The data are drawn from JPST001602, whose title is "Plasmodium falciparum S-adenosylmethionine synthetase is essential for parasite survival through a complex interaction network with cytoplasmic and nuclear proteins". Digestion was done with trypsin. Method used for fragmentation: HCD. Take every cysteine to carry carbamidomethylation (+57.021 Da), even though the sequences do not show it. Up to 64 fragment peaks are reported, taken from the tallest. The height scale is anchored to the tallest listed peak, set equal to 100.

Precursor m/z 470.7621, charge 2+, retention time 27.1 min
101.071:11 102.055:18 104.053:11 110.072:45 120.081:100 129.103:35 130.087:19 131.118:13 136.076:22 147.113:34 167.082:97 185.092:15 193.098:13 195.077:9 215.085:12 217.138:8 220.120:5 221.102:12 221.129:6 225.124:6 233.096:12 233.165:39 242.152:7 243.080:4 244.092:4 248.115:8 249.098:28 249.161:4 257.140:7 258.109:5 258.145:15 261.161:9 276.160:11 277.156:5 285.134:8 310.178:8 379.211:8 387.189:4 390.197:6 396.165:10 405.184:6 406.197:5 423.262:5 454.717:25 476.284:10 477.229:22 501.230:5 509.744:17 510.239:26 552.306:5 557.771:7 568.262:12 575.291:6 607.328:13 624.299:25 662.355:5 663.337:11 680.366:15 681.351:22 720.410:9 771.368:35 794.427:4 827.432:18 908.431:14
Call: LFQELYK (confident, 99%)
Mods: none | Formula: C46H69N9O12 | Calculated mass: 939.5066 Da | Mass error: +3.3 ppm | Matched intensity: 35% | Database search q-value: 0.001 | Residues the ladder does not order: none
Ions assigned: 101.071 = immonium Q, 102.055 = immonium E, 120.081 = immonium F, 129.103 = y1-H2O, 130.087 = y1-NH3, 136.076 = immonium Y, 147.113 = y1, 233.165 = a2, 261.161 = b2, 310.178 = y2, 406.197 = ELY internal, 423.262 = y3, 552.306 = y4, 662.355 = y5-H2O, 663.337 = y5-NH3, 680.366 = y5, 827.432 = y6
Likely also present: EMLQHFFSNEK, charge 3, m/z 470.56; its peaks: 390.197 = y3, 477.229 = y4, 624.299 = y5, 771.368 = y6, 908.431 = y7